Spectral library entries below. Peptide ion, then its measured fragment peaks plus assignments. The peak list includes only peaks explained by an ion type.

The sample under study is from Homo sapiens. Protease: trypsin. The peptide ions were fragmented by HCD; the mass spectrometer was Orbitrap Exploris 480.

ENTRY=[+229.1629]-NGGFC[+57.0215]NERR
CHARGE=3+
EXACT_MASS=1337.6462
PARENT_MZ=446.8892
112.087 [23] [imm(R-NH3)] 120.081 [100] [imm(F)] 133.043 [38] [imm(C(cam))] 158.092 [6] [y1-NH3]
166.114 [25] [y2++] 175.119 [54] [y1] 230.170 [77] [intact tag] 314.194 [11] [y2-NH3]
331.220 [5] [y2] 344.213 [6] [b1] 401.233 [19] [b2] 430.262 [13] [a3]
443.236 [7] [y3-NH3] 458.255 [91] [b3] 498.223 [11] [y8++] 557.279 [23] [y4-NH3]
577.333 [24] [a4] 605.323 [26] [b4] 717.309 [26] [y5-NH3] 765.353 [6] [b5]
864.372 [5] [y6-NH3] 978.415 [10] [y8-NH3]
//
ID confidence: very strong, 99%

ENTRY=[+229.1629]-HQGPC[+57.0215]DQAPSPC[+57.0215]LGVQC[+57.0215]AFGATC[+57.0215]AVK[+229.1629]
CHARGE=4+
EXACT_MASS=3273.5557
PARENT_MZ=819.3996
110.072 [11] [imm(H)] 120.080 [32] [imm(F)] 133.043 [20] [imm(C(cam))] 230.171 [51] [intact tag]
258.090 [18] [int PC[+57.0215]] 262.087 [10] [int TC[+57.0215]] 367.229 [14] [b1] 371.175 [10] [int PC[+57.0215]L]
376.276 [100] [y1] 428.199 [10] [int PC[+57.0215]LG] 442.177 [14] [int PSPC[+57.0215]] 462.711 [32] [b6++]
475.345 [68] [y2] 495.287 [15] [b2] 526.741 [46] [b7++] 546.382 [60] [y3]
552.309 [17] [b3] 562.263 [51] [b8++] 610.794 [10] [b9++] 612.280 [10] [int PSPC[+57.0215]LG]
645.303 [20] [b10-H2O++] 645.791 [12] [b10-NH3++] 654.306 [27] [b10++] 706.412 [64] [y4]
782.842 [34] [b12++] 807.460 [37] [y5] 809.397 [9] [b5] 867.894 [48] [b14++]
878.493 [14] [y6] 924.421 [23] [b6] 935.520 [26] [y7] 1052.481 [23] [b7]
1082.576 [14] [y8] 1095.519 [11] [a8] 1123.510 [77] [b8] 1307.605 [19] [b10]
//
ID confidence: very strong, 99%

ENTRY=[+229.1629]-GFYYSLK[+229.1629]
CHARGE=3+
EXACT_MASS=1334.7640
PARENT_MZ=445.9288
120.081 [12] [imm(F)] 136.076 [100] [imm(Y)] 230.170 [29] [intact tag] 287.192 [13] [b1]
376.275 [59] [y1] 406.265 [17] [a2] 434.259 [38] [b2] 489.358 [23] [y2]
569.330 [20] [a3] 576.391 [26] [y3] 597.323 [42] [b3] 760.387 [10] [b4]
//
ID confidence: very strong, 99%

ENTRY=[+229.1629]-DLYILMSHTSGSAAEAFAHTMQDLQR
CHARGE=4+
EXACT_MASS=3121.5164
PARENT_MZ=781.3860
110.071 [100] [imm(H)] 120.081 [28] [imm(F)] 136.076 [3] [imm(Y)] 175.119 [9] [y1]
197.104 [3] [int SH-CO] 201.087 [4] [int AE] 209.103 [3] [int AH] 225.098 [7] [int SH]
230.170 [8] [intact tag] 239.113 [7] [int HT] 272.124 [3] [int AAE] 345.198 [6] [b1]
416.262 [21] [y3] 458.280 [10] [b2] 505.745 [11] [y8-H2O++] 514.753 [9] [y8++]
531.287 [4] [y4] 601.825 [4] [b8++] 621.344 [37] [b3] 643.346 [5] [b9-H2O++]
652.353 [8] [b9++] 659.338 [11] [y5] 686.861 [4] [b10-H2O++] 715.360 [3] [b11-H2O++]
734.429 [48] [b4] 758.882 [14] [b12-H2O++] 767.899 [7] [b12++] 790.388 [21] [y6]
794.407 [11] [b13-H2O++] 803.404 [9] [b13++] 838.926 [14] [b14++] 847.516 [33] [b5]
873.430 [4] [y7-H2O] 891.434 [40] [y7] 894.445 [6] [b15-H2O++] 901.424 [4] [y17-H2O++]
903.450 [15] [b15++] 910.419 [4] [y17++] 929.972 [4] [b16-H2O++] 938.971 [10] [b16++]
960.939 [4] [y18++] 978.552 [17] [b6] 1010.495 [4] [y8-H2O] 1028.492 [24] [y8]
1047.576 [9] [b7-H2O] 1065.580 [18] [b7] 1099.523 [19] [y9] 1246.599 [10] [y10]
1317.637 [7] [y11] 1446.667 [5] [y12] 1517.723 [4] [y13]
//
ID confidence: very strong, 99%